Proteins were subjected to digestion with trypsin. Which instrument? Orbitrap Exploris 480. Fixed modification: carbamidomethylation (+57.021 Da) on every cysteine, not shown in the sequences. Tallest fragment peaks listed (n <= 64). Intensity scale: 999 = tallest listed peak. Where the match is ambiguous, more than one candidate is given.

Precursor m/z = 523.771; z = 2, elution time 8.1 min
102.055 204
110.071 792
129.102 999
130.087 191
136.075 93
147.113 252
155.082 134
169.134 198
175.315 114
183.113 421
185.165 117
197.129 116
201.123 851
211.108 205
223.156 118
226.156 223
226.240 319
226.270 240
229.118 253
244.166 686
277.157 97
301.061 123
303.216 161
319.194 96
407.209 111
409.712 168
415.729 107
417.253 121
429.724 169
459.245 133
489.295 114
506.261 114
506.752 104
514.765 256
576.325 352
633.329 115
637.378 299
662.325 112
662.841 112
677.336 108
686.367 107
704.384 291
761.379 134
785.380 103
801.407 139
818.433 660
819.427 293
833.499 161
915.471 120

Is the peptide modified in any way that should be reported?
None.

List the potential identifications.
  EVNQSWRK - confident

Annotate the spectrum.
102.055	a1
129.102	y1-H2O
130.087	y1-NH3
147.113	y1
201.123	a2
211.108	b2-H2O
229.118	b2
303.216	y2
409.712	y6²⁺
459.245	y7²⁺
489.295	y3
514.765	parent-H2O²⁺
576.325	y4
686.367	y5-H2O
704.384	y5
801.407	y6-NH3
818.433	y6

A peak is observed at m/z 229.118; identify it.
m/z 229.118 is identified as b2, representing the first 2 residues (EV), charge 1+.

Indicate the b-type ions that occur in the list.
b2.

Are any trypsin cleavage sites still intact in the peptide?
1 missed: after R7.

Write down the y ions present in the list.
y1, y2, y3, y4, y5, y6 and y7.